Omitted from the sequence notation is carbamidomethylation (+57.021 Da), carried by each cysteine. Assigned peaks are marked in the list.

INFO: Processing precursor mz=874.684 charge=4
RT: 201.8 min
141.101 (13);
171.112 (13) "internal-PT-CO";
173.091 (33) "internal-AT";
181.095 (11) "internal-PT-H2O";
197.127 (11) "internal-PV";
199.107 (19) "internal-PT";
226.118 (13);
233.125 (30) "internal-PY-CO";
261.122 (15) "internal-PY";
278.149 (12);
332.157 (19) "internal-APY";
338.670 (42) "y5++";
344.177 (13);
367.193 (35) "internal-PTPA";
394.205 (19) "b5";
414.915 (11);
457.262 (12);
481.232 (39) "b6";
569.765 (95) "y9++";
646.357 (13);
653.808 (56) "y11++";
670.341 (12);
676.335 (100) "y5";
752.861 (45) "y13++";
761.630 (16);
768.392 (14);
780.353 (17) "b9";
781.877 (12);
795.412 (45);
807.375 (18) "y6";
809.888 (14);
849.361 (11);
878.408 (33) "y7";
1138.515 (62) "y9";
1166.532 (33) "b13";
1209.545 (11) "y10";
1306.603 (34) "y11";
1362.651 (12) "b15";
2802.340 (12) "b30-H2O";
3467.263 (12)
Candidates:
#1 GPPAASPAMSPTTPVVTGATSLPTPAPYAMPEFQR | 90%
Formula: C156H243N39O48S2
Protein match: AMP deaminase 3 (AMPD3, Q01432)
Residues whose order the peaks leave open: G1-A5, P7-M9, S10-T13, P14-V15, V16-L22, P23-T24, P27-Y28, P31-R35

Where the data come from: Sample: Homo sapiens. Conditions of this sample: material: colorectal tissue, microdissected cells (FFPE); clinical group: adenoma. The digesting enzyme was trypsin. Fragmentation | HCD.